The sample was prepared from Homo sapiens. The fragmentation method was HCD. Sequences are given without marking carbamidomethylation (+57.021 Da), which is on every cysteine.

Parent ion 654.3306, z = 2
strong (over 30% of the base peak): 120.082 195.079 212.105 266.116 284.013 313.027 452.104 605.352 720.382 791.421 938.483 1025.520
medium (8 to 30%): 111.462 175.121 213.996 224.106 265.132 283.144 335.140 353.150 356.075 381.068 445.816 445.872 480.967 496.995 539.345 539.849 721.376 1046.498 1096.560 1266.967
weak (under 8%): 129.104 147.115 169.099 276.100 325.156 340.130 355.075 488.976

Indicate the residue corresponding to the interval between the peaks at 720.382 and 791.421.
The distance between the peaks is 71.039, which fits the residue mass of alanine (A), 71.037.

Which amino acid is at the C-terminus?
That is arginine (R).

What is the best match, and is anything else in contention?
1. NPASFADSMLVR (0.99)

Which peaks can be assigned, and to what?
- y1, 175.121
- y5, 605.352
- y6, 720.382
- y7, 791.421
- y8, 938.483
- y9, 1025.520
- y10, 1096.560
- b2, 212.105
- b3, 283.144
- b2-NH3, 195.079
- b3-H2O, 265.132
- b3-NH3, 266.116
- b4-NH3, 353.150
- int(PA), 169.099
- immonium F, 120.082